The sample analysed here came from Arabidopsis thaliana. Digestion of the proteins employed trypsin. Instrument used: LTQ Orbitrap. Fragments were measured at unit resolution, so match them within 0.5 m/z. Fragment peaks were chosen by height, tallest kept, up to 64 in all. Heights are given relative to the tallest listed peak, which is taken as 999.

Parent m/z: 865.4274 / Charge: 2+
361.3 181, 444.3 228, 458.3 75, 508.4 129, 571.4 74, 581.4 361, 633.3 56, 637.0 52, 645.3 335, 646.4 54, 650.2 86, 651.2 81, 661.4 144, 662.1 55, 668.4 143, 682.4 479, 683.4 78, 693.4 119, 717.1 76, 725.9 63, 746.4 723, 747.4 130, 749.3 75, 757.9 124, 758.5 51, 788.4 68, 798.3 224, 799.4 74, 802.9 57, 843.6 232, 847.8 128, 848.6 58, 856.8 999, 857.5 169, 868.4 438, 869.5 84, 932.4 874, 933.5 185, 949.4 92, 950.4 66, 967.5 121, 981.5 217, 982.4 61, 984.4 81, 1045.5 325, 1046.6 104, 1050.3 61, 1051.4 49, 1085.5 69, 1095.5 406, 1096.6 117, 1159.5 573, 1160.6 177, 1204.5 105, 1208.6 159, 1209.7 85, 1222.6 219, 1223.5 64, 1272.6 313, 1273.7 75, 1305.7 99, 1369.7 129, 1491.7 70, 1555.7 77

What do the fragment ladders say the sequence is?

The precursor at m/z 865.4274 with charge 2+ has a neutral mass of 1728.840 Da.

y series read C-terminus first; origin at water plus a proton (19.018):
y2 361.3: +342.3 = possibly R + W (order not shown)
y3 508.4: +147.1 = a mass that would fit F, or M(+15.99)
y4 645.3: +136.9 = H
y5 746.4: +101.1 = T
y6 932.4: +186.0 = W
y7 1045.5: +113.1 = L/I
y8 1159.5: +114.0 = N
y9 1272.6: +113.1 = L/I
What is left from the last y ion to MH+: 457.2 = an unassigned stretch

From the N-terminus, the b series, with one proton (1.007) as its origin:
b ion 458.3: +457.3 = an unassigned stretch
b ion 571.4: +113.1 = L/I
b ion 798.3: +226.9 = possibly A + R, or K/Q + V, or L/I + N (order not shown)
b ion 984.4: +186.1 = W
b ion 1085.5: +101.1 = T
b ion 1222.6: +137.1 = H
b ion 1369.7: +147.1 = a mass that would fit F, or M(+15.99)
b ion 1555.7: +186.0 = W
Gap from the last b ion to MH+ - H2O: 156.1 = R

Together the steps give [457.3 Da]LNLWTH[147.1 Da]WR, with each open stretch written as its mass. L stands for leucine or isoleucine, which have the same mass.

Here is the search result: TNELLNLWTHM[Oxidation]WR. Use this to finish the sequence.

Gap 457.3 -> TNEL (457.217)
Gap 147.1 -> M[Oxidation] (147.035)
The peptide's calculated mass is 1728.841 Da.

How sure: 98%
Identified fragments:
361.3  y2
458.3  b4
508.4  y3
571.4  b5
637.0  y9^2+
645.3  y4
646.4  y4 isotope
668.4  b6-NH3
693.4  y10^2+
746.4  y5
747.4  y5 isotope
757.9  y11^2+
798.3  b7
799.4  b7 isotope
856.8  precursor-H2O^2+
932.4  y6
933.5  y6 isotope
967.5  b8-NH3
984.4  b8
1045.5  y7
1046.6  y7 isotope
1085.5  b9
1159.5  y8
1160.6  y8 isotope
1204.5  b10-H2O
1222.6  b10
1223.5  b10 isotope
1272.6  y9
1273.7  y9 isotope
1369.7  b11
1555.7  b12